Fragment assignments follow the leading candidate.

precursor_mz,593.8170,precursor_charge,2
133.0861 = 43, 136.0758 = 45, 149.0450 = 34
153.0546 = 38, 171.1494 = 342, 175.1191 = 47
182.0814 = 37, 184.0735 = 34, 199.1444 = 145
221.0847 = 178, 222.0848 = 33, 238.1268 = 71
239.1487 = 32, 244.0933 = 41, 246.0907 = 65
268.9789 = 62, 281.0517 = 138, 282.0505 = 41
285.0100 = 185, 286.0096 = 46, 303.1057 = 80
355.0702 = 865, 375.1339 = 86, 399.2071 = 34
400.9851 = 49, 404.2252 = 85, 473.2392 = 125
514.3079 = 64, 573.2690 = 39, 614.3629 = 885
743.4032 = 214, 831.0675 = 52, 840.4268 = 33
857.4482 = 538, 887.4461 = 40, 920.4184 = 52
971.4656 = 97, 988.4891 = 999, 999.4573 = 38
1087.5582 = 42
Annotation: y1 +R (175.12) | y3 +TQ (404.23) | y5 +PI (614.36) | y6 +E (743.40) | y7 +N (857.45) | y8 +M (988.49) | y9 +V (1087.56) | b2 +VV (199.14) | b5 +MNE (573.27) | y7-NH3 (840.43) | y8-NH3 (971.47) | a2 (171.15) | internal NE (244.09) | internal MN (246.09) | internal MNE (375.13)
Best match: VVMNEPITQR 99%
Modified residues: none; Formula: C50H87N15O16S; Monoisotopic mass: 1185.6176 Da; Mass error: +1.6 ppm; Bond coverage: 7 of 9; Protein: FRAS1-related extracellular matrix protein 1 (FREM1, Q5H8C1); Position in protein: 62-71; Measured neutral mass: 1185.619 Da

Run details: Species of origin: Homo sapiens. Sample details: material: primary tumor tissue (colon); clinical group: gastrointestinal stromal tumor; extract: HLA class I peptides (W6/32 immunoprecipitation). The spectra come from peptides that were not subjected to protease digestion. The experiment used Orbitrap Ascend as its mass spectrometer.